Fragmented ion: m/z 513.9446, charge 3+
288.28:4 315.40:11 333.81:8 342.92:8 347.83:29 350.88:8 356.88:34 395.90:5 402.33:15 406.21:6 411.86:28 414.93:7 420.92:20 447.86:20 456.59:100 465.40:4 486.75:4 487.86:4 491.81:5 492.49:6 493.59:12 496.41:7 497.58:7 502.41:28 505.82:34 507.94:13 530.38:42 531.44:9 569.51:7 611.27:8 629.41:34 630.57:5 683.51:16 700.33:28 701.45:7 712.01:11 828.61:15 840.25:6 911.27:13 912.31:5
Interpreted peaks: 288.28 = y2+ +IR; 402.33 = y3+ +N; 530.38 = y4+ +Q; 629.41 = y5+ +V; 315.40 = y5++; 700.33 = y6+ +A; 350.88 = y6++; 828.61 = y7+ +Q; 414.93 = y7++; 465.40 = y8++ +T; 611.27 = b3+ +[+229.1629]-AM[+15.9949]Y; 356.88 = b4++ +T; 840.25 = b5+ +Q; 420.92 = b5++; 911.27 = b6+ +A; 456.59 = b6++; 505.82 = b7++ +V; 683.51 = b10++ +QNI; 411.86 = b5-H2O++; 507.94 = p-H2O+++; 531.44 = y4+ M+1; 630.57 = y5+ M+1; 701.45 = y6+ M+1; 912.31 = b6+ M+1
Possible peptides:
* [+229.1629]-AM[+15.9949]YTQAVQNIR (confidence 99%)
Molecular formula: C63[13C]4H111N18[15N]O20S; Calculated monoisotopic mass: 1538.8078 Da; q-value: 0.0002; Order not shown by the fragments: A1-Y3

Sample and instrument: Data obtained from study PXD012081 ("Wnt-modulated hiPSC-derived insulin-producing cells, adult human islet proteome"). Material from Homo sapiens was analysed. Recorded for this sample: run type: fraction series; material: hiPSC-derived pancreatic endocrine cells and adult pancreatic islets (mixed in TMT pool); extract: basic pH reversed-phase peptide fraction. enzyme=trypsin. Which instrument and fragmentation? Orbitrap Fusion and CID. Fragment m/z values are accurate only to about 0.5.